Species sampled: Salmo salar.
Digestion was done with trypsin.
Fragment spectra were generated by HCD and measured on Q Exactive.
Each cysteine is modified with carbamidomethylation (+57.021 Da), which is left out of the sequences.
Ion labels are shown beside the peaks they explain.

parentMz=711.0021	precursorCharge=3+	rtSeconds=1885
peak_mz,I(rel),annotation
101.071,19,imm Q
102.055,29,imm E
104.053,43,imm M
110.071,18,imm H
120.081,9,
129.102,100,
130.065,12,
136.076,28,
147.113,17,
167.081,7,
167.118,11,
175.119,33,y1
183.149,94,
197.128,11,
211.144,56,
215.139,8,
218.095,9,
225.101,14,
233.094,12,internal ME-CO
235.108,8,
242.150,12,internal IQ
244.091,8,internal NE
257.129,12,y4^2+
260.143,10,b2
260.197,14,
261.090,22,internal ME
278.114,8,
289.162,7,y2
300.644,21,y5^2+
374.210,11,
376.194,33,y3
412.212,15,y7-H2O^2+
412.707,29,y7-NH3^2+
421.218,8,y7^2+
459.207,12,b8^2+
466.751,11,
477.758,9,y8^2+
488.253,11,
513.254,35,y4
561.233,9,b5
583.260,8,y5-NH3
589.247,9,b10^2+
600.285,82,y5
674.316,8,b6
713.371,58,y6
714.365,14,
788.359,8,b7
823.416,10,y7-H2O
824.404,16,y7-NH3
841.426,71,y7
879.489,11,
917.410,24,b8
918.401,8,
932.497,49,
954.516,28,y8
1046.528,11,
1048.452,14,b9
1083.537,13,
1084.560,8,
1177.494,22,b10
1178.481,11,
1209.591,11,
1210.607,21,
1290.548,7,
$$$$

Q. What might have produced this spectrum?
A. {"KMEGDLNEMEIQLSHSNR": "near certain"}